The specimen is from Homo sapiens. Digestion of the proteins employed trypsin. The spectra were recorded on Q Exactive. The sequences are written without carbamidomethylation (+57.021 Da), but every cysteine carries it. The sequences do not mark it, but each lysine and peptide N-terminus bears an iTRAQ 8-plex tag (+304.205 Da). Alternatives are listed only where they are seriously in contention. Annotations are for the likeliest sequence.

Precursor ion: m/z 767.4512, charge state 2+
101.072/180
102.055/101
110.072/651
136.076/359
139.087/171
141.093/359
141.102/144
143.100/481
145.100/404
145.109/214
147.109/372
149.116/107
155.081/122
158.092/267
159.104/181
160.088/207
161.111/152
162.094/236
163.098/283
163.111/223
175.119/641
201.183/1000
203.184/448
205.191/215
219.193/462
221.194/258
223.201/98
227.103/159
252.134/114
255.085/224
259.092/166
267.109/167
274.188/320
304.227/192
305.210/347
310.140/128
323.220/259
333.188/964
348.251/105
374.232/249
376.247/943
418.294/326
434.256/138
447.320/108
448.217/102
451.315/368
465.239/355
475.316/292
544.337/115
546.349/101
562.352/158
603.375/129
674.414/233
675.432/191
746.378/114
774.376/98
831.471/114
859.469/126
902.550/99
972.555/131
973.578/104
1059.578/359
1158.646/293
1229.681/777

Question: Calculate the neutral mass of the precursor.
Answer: The value is 1532.888 Da, the product of (m/z − 1.00728) and 2.

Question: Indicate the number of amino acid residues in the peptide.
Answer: Length: 12 residues.

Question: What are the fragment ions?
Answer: 158.092 y1-NH3; 175.119 y1; 333.188 y3; 348.251 a1; 376.247 b1; 447.320 a2; 448.217 y4; 475.316 b2; 544.337 b3-H2O; 562.352 b3; 675.432 b4; 746.378 y7; 859.469 y8; 902.550 b6; 972.555 y9; 1059.578 y10; 1158.646 y11

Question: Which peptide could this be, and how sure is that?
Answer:
1. AVSLINAIDTGR, probability 99%

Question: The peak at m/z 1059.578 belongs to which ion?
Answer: The peak at m/z 1059.578 is y10: the last 10 residues (SLINAIDTGR), charge 1+.

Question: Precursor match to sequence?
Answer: Calculated m/z 767.4487 implies an error of +3.2 ppm.

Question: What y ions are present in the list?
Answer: y1, y3, y4, y7, y8, y9, y10 and y11.

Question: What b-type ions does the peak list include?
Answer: b1, b2, b3, b4 and b6.